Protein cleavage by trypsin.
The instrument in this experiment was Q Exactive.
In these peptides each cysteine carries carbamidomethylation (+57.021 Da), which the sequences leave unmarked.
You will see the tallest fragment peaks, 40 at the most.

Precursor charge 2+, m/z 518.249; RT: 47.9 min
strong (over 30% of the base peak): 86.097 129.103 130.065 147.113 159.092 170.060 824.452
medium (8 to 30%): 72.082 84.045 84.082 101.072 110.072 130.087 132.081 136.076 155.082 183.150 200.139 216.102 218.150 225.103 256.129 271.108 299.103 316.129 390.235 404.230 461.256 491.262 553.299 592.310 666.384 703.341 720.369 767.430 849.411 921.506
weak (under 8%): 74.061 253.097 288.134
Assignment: WEQTSWAK
Estimated probability: 99%
Elemental formula: C48H66N12O14 | Calculated mass: 1034.4821 Da | Bond coverage: 7 of 7 | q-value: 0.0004 | Measured neutral mass: 1034.483 Da
Annotation:
ion	m/z
y_1+	147.113
y_2+	218.150
y_3+	404.230
y_4+	491.262
y_5+	592.310
y_6+	720.369
y_7+	849.411
b_2+	316.129
y_1-H2O+	129.103
y_1-NH3+	130.087
y_2-H2O+	200.139
y_6-NH3+	703.341
a_2+	288.134
T immonium	74.061
E-H2O immonium	84.045
K-NH3 immonium	84.082
Q immonium	101.072
W immonium	159.092
Another precursor seems to contribute: LPGTIYTAAK/2 at m/z 517.80, with y_4+ 390.235, y_5+ 553.299, y_6+ 666.384, y_7+ 767.430, y_8+ 824.452, y_9+ 921.506